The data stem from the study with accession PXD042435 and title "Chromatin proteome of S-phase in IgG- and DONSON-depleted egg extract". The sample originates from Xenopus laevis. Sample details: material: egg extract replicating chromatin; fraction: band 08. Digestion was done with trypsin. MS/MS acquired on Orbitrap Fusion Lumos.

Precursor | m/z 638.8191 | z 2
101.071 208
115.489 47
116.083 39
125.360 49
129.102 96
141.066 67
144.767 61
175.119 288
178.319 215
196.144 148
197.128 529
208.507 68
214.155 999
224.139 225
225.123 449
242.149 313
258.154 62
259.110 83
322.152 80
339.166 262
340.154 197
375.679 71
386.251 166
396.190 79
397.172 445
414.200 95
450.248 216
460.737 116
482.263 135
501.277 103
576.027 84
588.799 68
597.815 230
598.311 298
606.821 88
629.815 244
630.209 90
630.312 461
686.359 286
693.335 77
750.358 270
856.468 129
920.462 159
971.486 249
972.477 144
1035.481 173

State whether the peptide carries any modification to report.
Yes, oxidation on M10.

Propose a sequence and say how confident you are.
QLDGLGQDKM(+15.99)R, 0.99

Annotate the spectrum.
a1 101.071
y1 175.119
a2 214.155
b2-H2O 224.139
b2-NH3 225.123
b2 242.149
y2-CH4SO 258.154
y2 322.152
b3-H2O 339.166
b3-NH3 340.154
y6²⁺ 375.679
y3-CH4SO 386.251
b4-H2O 396.190
b4-NH3 397.172
b4 414.200
y3 450.248
y8²⁺ 460.737
y4-CH4SO 501.277
parent-CH4SO²⁺ 606.821
parent-H2O²⁺ 629.815
parent-NH3²⁺ 630.312
y6-CH4SO 686.359
y5 693.335
y6 750.358
y8-CH4SO 856.468
y8 920.462
y9-CH4SO 971.486
y9 1035.481

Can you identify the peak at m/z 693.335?
What appears at m/z 693.335 is y5, namely the last 5 residues (QDKMR), charge 1+.

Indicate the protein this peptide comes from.
Keratin, type II cytoskeletal 8 (P08776), residues 158 to 168; it is shared, with other genes numbering 2.

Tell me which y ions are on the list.
y1, y2, y3, y5, y6, y8 and y9.